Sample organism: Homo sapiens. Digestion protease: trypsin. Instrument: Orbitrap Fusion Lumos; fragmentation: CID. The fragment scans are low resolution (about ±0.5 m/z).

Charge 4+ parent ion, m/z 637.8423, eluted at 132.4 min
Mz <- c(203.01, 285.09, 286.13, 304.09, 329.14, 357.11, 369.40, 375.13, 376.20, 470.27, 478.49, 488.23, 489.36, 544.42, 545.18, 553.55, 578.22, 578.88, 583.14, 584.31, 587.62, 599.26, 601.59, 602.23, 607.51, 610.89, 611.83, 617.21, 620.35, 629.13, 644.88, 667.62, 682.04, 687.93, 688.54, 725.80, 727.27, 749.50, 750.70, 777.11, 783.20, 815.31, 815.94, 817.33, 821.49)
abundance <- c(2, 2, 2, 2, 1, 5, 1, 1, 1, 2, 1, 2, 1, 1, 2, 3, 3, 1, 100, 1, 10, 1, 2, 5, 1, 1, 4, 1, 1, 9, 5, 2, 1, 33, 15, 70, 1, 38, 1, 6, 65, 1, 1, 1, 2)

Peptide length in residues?
Number of residues: 21.

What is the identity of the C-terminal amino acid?
Residue: lysine (K).

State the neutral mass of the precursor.
It is 2547.340 Da, since (m/z − 1.00728) × 4 gives that value.

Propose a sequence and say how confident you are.
SDTALEEAVAEVLDHRPIEPK[+229.1629] (high, 99%)

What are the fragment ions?
y17^3+: 725.80
y19^3+: 783.20
y18^3+: 749.50
y16^3+: 687.93
y15^3+: 644.88
b4-H2O: 357.11
y3: 602.23
y13^3+: 578.22
y7^2+: 553.55
b5-H2O: 470.27
y12^3+: 545.18
b3-H2O: 286.13
b5: 488.23
b3: 304.09

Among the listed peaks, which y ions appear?
y3, y7, y12, y13, y15, y16, y17, y18 and y19.

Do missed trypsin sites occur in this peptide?
It has none.

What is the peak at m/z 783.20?
m/z 783.20 is assigned as y19^3+, that is, the last 19 residues (TALEEAVAEVLDHRPIEPK), charge 3+.